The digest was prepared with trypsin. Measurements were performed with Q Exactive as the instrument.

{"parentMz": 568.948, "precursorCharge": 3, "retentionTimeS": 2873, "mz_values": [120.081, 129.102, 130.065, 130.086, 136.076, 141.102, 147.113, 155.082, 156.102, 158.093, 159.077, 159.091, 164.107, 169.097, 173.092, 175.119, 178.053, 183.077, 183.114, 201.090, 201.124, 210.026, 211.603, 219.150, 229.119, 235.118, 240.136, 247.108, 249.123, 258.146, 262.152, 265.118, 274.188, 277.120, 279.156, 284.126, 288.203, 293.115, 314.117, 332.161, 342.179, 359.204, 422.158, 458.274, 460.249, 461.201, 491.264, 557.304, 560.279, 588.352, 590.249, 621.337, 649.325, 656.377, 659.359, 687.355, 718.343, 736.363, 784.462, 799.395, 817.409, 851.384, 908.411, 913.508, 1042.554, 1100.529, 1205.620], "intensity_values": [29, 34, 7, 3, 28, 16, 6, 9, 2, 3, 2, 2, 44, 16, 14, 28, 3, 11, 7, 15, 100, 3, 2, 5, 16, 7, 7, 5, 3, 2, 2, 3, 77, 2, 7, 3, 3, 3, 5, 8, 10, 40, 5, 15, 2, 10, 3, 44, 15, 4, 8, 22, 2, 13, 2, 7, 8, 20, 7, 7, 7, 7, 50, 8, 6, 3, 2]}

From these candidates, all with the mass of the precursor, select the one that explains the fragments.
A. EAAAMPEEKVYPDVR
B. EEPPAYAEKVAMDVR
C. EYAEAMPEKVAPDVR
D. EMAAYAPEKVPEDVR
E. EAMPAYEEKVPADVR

Best fit: E

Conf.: firm
Ions assigned:
136.076	imm(Y)
158.093	y1-17
173.092	a2
175.119	y1
183.077	b2-18
201.090	b2
274.188	y2
279.156	y5^2
284.126	internal PAD
314.117	b3-18
332.161	internal PAY
422.158	internal YEE
460.249	y4
461.201	internal PAYE
557.304	y5
590.249	internal PAYEE
656.377	y6
687.355	y12^2
718.343	internal PAYEEK
784.462	y7
913.508	y8
1042.554	y9
1205.620	y10
Looks chimeric with: DLGDDYVPSR (2+), giving b2 229.119, y2 262.152, y3 359.204, y4 458.274, y5 621.337, y6 736.363, y7 851.384, y8 908.411